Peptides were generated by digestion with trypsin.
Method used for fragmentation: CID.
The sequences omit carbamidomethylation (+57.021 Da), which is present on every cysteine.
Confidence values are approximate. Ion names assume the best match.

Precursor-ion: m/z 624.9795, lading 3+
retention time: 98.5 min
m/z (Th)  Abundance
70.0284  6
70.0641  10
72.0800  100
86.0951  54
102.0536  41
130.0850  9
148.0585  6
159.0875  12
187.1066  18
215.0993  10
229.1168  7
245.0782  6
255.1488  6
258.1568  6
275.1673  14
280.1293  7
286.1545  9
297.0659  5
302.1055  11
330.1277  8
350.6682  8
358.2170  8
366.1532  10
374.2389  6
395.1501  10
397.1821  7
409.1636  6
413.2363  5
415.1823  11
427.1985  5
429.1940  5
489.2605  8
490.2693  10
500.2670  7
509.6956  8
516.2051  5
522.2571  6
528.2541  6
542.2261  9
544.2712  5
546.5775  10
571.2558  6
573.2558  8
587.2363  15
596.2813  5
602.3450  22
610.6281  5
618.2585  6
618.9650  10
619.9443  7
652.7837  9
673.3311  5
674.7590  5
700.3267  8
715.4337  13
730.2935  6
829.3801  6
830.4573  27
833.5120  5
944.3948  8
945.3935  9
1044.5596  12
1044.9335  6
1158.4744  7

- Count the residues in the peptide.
  Number of residues: 17.

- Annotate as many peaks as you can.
  275.17 y3, 374.24 y4, 489.26 y5, 602.35 y6, 715.43 y7, 358.22 y7^2, 830.46 y8, 1044.56 y10, 286.15 b2, 516.21 b4, 587.24 b5, 700.33 b6, 829.38 b7, 944.39 b8, 1158.47 b10, 130.09 y1-17, 258.16 a2, 618.97 precursor-18^3, 187.11 internal DV-28, 215.10 internal DV, 229.12 internal DL, 330.13 internal DVD, 415.18 internal DDAL, 429.19 internal DALE, 72.08 immonium V, 86.10 immonium L/I, 102.05 immonium E, 945.39 b8 M+1

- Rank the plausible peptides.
  VWDDALEDVDLLDVGAK (99%)

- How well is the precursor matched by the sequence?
  That is an error of +0.7 ppm, since the calculated m/z is 624.9790.